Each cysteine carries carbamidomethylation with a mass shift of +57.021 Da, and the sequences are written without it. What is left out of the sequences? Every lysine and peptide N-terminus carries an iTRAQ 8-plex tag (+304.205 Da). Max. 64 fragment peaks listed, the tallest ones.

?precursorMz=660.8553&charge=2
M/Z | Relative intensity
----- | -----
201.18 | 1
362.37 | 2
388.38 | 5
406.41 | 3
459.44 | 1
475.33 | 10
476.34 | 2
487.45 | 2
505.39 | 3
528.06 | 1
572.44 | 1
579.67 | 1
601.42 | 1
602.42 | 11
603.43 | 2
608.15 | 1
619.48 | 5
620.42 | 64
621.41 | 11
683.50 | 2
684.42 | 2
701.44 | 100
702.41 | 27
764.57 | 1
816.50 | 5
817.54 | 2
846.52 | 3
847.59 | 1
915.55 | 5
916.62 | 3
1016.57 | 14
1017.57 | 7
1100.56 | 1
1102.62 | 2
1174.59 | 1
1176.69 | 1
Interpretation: TVDPETQAR
Conf.: 0.99
Modifications: only the fixed ones
Precursor mass error: -2.1 ppm
Intensity explained: 83%
Backbone bonds with an ion: 4 of 8
Observed mass: 1319.696 Da
Peaks accounted for: 475.33 -> y4, 701.44 -> y6, 816.50 -> y7, 915.55 -> y8, 406.41 -> b1, 505.39 -> b2, 620.42 -> b3, 846.52 -> b5, 683.50 -> y6-H2O, 487.45 -> b2-H2O, 602.42 -> b3-H2O, 476.34 -> y4 iso1, 621.41 -> b3 iso1, 702.41 -> y6 iso1, 817.54 -> y7 iso1, 847.59 -> b5 iso1, 916.62 -> y8 iso1

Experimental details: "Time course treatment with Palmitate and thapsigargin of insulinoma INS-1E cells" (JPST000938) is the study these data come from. Organism(s): Rattus rattus. Recorded for this sample: material: INS-1E insulinoma cells; strain: INS-1E. enzyme=trypsin. Note that the data were acquired on LTQ Orbitrap Velos with CID fragmentation. Fragment masses are of low resolution, good to about 0.5 m/z.